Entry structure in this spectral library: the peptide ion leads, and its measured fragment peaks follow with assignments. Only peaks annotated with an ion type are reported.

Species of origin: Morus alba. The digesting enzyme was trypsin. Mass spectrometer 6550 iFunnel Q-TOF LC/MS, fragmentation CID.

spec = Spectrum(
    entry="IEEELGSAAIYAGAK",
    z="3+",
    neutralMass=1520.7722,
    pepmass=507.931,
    msms=[
    (60.0449, 144, "imm. S"),
    (86.0959, 999, "imm. L/I"),
    (136.0739, 58, "imm. Y"),
    (147.1110, 81, "y1"),
    (218.1489, 95, "y2"),
    (243.1310, 164, "b2"),
    (311.6835, 141, "y6^2"),
    (347.2031, 101, "y7^2"),
    (363.1646, 35, "internal YAGA"),
    (501.2169, 105, "b4"),
    (614.2966, 67, "b5"),
    (622.3504, 274, "y6"),
    (693.3841, 207, "y7"),
    (740.3411, 133, "b7-H2O"),
    (764.4255, 66, "y8"),
    (811.3884, 66, "b8-H2O"),
    (900.4215, 58, "b9"),
    (1004.5305, 43, "y11-NH3")
]
)
Confidence in the match: near certain

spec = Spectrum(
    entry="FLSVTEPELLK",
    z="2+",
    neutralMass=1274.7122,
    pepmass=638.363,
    msms=[
    (72.0792, 51, "imm. V"),
    (84.0787, 71, "imm. K-NH3"),
    (86.0968, 217, "imm. L/I"),
    (120.0796, 797, "imm. F"),
    (187.1044, 192, "internal SV"),
    (233.1647, 999, "a2"),
    (243.1526, 120, "b2-H2O"),
    (261.1589, 452, "b2"),
    (330.1777, 329, "b3-H2O"),
    (348.1915, 180, "b3"),
    (417.1940, 44, "internal SVTE"),
    (419.2632, 60, "a4"),
    (429.2456, 200, "b4-H2O"),
    (447.2666, 49, "b4"),
    (484.3083, 51, "y4-H2O"),
    (499.2741, 106, "y9-H2O^2"),
    (530.2915, 55, "b5-H2O"),
    (599.3690, 200, "y5"),
    (629.3583, 189, "prec-H2O^2"),
    (629.8483, 105, "prec-NH3^2"),
    (677.3405, 47, "b6"),
    (728.4100, 58, "y6"),
    (829.4636, 499, "y7"),
    (928.5237, 186, "y8"),
    (1015.5649, 661, "y9"),
    (1128.6349, 44, "y10")
]
)
Confidence in the match: near certain

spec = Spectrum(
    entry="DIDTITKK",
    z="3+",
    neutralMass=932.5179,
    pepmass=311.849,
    msms=[
    (74.0595, 24, "y1^2"),
    (84.0792, 62, "imm. K-NH3"),
    (86.0970, 62, "imm. L/I"),
    (88.0376, 69, "a1"),
    (129.1019, 904, "y1-H2O"),
    (147.1118, 55, "y1"),
    (188.6327, 38, "y3^2"),
    (201.1217, 999, "a2"),
    (229.1150, 164, "b2"),
    (275.2103, 24, "y2"),
    (295.6974, 30, "y5^2"),
    (305.8394, 59, "prec-H2O^3"),
    (306.1727, 72, "prec-NH3^3"),
    (343.2336, 58, "internal ITK"),
    (344.2089, 180, "y6-H2O^2"),
    (353.2093, 889, "y6^2"),
    (376.2555, 125, "y3"),
    (409.7516, 172, "y7^2"),
    (489.3400, 125, "y4"),
    (705.4102, 60, "y6")
]
)
Confidence in the match: very likely

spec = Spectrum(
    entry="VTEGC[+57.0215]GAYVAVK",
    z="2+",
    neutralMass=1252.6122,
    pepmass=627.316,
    msms=[
    (72.0795, 561, "imm. V"),
    (74.0592, 57, "imm. T"),
    (147.1132, 598, "y1"),
    (173.1272, 591, "a2"),
    (201.1243, 999, "b2"),
    (312.1506, 327, "b3-H2O"),
    (330.1597, 69, "b3"),
    (334.1733, 136, "internal AYV"),
    (434.2152, 105, "y8^2"),
    (527.2573, 266, "y10^2"),
    (577.7859, 232, "y11^2"),
    (579.3490, 321, "y5"),
    (618.3118, 92, "prec-H2O^2"),
    (618.8035, 122, "prec-NH3^2"),
    (707.3956, 368, "y7"),
    (838.3388, 178, "b8"),
    (919.3950, 57, "b9-H2O"),
    (924.4619, 217, "y9"),
    (937.4125, 94, "b9"),
    (990.4531, 94, "b10-H2O"),
    (1008.4265, 127, "b10"),
    (1053.4960, 149, "y10"),
    (1107.5305, 59, "b11"),
    (1154.5452, 75, "y11")
]
)
Confidence in the match: near certain

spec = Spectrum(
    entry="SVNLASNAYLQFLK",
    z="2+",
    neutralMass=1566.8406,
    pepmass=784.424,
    msms=[
    (86.0968, 319, "imm. L/I"),
    (136.0732, 189, "imm. Y"),
    (147.1118, 108, "y1"),
    (159.1133, 213, "a2"),
    (301.1517, 999, "b3"),
    (386.2008, 72, "internal NLAS"),
    (407.2576, 245, "y3"),
    (414.2318, 239, "b4"),
    (467.2594, 185, "b5-H2O"),
    (485.2715, 84, "b5"),
    (535.3202, 198, "y4"),
    (648.4089, 154, "y5"),
    (757.3753, 107, "b8"),
    (775.9186, 231, "prec-NH3^2"),
    (811.4729, 84, "y6"),
    (996.5574, 153, "y8"),
    (1083.5879, 179, "y9"),
    (1154.6364, 277, "y10"),
    (1267.7017, 197, "y11"),
    (1381.7589, 73, "y12")
]
)
Confidence in the match: very likely

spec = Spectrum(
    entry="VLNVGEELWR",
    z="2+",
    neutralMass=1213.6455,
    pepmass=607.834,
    msms=[
    (72.0795, 442, "imm. V"),
    (86.0957, 999, "imm. L/I"),
    (185.1636, 985, "a2"),
    (213.1579, 535, "b2"),
    (327.1983, 211, "b3"),
    (398.2712, 109, "a4"),
    (426.2674, 112, "b4"),
    (493.2333, 90, "y8-NH3^2"),
    (501.7531, 95, "y8^2"),
    (558.2897, 92, "y9^2"),
    (595.3041, 91, "b6-NH3"),
    (599.3184, 397, "prec-NH3^2"),
    (603.3170, 108, "y4"),
    (789.3893, 361, "y6"),
    (888.4475, 117, "y7"),
    (1002.4842, 286, "y8")
]
)
Confidence in the match: very likely